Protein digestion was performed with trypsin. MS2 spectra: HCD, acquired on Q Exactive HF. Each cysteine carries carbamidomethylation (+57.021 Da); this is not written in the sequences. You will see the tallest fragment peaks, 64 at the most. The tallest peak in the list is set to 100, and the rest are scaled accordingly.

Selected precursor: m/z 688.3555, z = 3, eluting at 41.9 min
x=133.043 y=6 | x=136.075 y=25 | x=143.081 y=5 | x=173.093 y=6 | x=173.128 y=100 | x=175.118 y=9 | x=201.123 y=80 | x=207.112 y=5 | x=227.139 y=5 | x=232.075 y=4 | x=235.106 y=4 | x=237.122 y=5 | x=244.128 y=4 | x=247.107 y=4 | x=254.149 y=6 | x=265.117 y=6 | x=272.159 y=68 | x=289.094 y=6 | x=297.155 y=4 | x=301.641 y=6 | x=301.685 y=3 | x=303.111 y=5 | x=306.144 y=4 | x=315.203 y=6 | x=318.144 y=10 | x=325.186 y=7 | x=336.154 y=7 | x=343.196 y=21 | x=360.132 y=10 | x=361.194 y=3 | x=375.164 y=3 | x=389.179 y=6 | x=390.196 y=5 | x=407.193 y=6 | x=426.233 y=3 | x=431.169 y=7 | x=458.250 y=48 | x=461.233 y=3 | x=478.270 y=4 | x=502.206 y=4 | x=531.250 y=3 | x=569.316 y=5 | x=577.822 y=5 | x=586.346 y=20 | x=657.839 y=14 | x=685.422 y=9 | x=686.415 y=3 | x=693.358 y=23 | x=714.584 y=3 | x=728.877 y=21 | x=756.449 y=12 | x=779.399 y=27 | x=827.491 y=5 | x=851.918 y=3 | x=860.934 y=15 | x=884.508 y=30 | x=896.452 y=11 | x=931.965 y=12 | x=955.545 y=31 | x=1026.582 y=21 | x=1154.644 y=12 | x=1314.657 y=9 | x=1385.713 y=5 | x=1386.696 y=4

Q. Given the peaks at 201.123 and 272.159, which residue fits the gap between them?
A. The gap is 71.036, which matches alanine (A), residue mass 71.037.

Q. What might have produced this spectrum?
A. SLAAYTAACQAAGAAVKPWR
Posterior probability: 0.99

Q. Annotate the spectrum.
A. imm C(cam) 133.043, imm Y 136.075, int(AA) 143.081, int(TA) 173.093, a(2) 173.128, y(1) 175.118, b(2) 201.123, int(AY-CO) 207.112, int(AC) 232.075, int(AY) 235.106, int(YT-CO) 237.122, int(TAA) 244.128, int(YT-H2O) 247.107, b(3)-H2O 254.149, int(YT) 265.117, b(3) 272.159, int(CQ) 289.094, int(AAC) 303.111, int(AAY) 306.144, a(4) 315.203, int(AYT-H2O) 318.144, b(4)-H2O 325.186, int(AYT) 336.154, b(4) 343.196, int(ACQ) 360.132, y(2) 361.194, int(AAYT) 407.193, int(AACQ) 431.169, y(3) 458.250, y(9)++ 478.270, y(4)-NH3 569.316, y(11)++ 577.822, y(4) 586.346, y(12)++ 657.839, y(5) 685.422, y(13)++ 693.358, y(14)++ 728.877, y(6) 756.449, y(15)++ 779.399, y(7) 827.491, y(16)++ 860.934, y(8) 884.508, y(17)++ 896.452, y(18)++ 931.965, y(9) 955.545, y(10) 1026.582, y(11) 1154.644, y(12) 1314.657, y(13) 1385.713

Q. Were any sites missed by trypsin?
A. None were missed.

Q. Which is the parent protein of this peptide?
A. Mucin-2 (Fcgbp, E9Q9C6), residues 2271 to 2290 (other genes whose proteins hold it: 1).

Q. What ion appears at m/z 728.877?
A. It is y(14)++ at m/z 728.877: the last 14 residues (AACQAAGAAVKPWR), charge 2+.